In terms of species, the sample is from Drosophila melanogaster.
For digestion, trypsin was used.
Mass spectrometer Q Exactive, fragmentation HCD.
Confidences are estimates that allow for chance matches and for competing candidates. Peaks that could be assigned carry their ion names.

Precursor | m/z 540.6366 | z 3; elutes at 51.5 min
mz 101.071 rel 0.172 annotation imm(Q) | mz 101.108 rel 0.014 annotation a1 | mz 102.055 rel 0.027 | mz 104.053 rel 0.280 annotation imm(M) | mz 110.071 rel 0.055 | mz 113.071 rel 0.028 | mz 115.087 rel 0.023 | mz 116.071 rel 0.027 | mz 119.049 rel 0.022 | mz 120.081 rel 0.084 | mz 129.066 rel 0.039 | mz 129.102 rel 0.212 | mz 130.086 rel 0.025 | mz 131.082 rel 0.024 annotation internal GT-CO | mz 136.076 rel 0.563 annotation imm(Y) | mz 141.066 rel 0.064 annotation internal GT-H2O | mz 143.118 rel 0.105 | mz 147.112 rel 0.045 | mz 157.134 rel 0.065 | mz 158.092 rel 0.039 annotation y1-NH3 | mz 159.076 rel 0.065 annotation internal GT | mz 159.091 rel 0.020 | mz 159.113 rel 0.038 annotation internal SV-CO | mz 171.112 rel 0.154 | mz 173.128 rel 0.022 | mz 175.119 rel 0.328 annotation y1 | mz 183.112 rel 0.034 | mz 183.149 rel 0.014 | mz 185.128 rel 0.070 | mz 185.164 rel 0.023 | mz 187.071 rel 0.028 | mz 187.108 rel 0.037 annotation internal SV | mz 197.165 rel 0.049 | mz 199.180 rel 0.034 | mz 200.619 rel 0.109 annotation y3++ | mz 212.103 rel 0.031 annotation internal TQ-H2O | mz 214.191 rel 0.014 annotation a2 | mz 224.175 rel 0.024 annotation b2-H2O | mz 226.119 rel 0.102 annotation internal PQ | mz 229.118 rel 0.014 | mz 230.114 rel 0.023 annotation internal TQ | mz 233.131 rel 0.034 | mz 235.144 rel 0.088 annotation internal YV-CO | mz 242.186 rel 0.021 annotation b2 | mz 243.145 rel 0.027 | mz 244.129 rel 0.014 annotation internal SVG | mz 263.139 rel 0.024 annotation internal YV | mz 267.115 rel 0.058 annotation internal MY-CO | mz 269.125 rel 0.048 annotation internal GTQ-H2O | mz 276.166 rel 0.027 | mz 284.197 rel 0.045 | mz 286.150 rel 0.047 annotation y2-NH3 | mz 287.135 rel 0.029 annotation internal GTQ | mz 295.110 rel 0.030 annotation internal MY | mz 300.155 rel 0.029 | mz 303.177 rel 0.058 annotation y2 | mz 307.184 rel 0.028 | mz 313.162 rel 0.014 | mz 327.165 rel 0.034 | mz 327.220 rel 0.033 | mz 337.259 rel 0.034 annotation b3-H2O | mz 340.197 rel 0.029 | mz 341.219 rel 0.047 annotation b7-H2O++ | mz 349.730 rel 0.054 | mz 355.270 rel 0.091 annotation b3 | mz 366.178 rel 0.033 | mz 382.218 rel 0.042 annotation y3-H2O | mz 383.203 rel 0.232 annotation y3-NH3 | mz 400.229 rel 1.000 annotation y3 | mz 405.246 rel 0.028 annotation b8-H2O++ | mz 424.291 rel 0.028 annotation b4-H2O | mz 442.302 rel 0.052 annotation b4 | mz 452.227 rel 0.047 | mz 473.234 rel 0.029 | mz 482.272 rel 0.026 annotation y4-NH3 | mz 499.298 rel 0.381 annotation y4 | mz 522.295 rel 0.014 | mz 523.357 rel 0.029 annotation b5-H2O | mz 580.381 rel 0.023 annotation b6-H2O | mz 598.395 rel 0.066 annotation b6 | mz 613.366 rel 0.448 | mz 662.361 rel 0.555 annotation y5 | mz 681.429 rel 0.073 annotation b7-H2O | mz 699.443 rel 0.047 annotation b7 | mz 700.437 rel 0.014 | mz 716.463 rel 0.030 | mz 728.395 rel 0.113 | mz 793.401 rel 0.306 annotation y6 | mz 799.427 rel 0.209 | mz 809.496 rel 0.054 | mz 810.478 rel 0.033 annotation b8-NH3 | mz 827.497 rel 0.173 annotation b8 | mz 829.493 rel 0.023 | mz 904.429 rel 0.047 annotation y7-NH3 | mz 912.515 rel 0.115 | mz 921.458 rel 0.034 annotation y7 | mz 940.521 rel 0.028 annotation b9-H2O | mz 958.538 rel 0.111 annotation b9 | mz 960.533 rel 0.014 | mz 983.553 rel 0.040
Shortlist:
1) KLISVGTQMYVPQR, probability 99%
Modified residues: none
Formula: C72H122N20O20S
Precursor error: +0.9 ppm
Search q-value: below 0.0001
Measured neutral mass: 1618.888 Da